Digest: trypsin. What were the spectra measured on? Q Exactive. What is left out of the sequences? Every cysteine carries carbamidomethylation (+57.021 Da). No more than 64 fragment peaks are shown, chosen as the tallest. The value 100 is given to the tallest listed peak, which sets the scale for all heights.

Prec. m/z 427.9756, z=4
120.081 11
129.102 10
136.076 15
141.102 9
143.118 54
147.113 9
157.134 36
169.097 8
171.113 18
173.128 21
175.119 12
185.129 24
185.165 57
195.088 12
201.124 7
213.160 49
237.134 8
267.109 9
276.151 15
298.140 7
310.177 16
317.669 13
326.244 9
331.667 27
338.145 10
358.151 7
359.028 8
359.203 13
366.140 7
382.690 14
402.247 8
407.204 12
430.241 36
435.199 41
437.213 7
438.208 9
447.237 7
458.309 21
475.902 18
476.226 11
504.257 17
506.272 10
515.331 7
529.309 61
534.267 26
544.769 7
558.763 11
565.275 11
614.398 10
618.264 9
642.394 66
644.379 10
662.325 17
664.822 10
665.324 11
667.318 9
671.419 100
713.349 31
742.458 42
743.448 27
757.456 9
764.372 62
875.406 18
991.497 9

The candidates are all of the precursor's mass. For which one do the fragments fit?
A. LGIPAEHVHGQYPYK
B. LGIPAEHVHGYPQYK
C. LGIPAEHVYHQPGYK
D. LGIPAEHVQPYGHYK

D = LGIPAEHVQPYGHYK. Matching the b and y ions to the spectrum gives 8 for A, 8 for B, 7 for C and 12 for D.

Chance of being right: 99%
Fragment matches: y1-18 at 129.102 | Imm-Y at 136.076 | a2 at 143.118 | y1 at 147.113 | b2 at 171.113 | PAE internal at 298.140 | y2 at 310.177 | AEH internal at 338.145 | YGH internal at 358.151 | y6^2 at 382.690 | PAEH internal at 435.199 | AEHV internal at 437.213 | y7-17^2 at 438.208 | y3 at 447.237 | y12^3 at 475.902 | y4 at 504.257 | PAEHV internal at 534.267 | PYGHY internal at 618.264 | PAEHVQ internal at 662.325 | y11^2 at 664.822 | y11^2 iso1 at 665.324 | y5 at 667.318 | y12^2 at 713.349 | y6 at 764.372 | y7-17 at 875.406 | y8 at 991.497
Probable second peptide in the scan: VLIVAPSR [z=2] - y1 at 175.119 | b2 at 213.160 | b3 at 326.244 | y3 at 359.203 | y4 at 430.241 | y5 at 529.309 | y6 at 642.394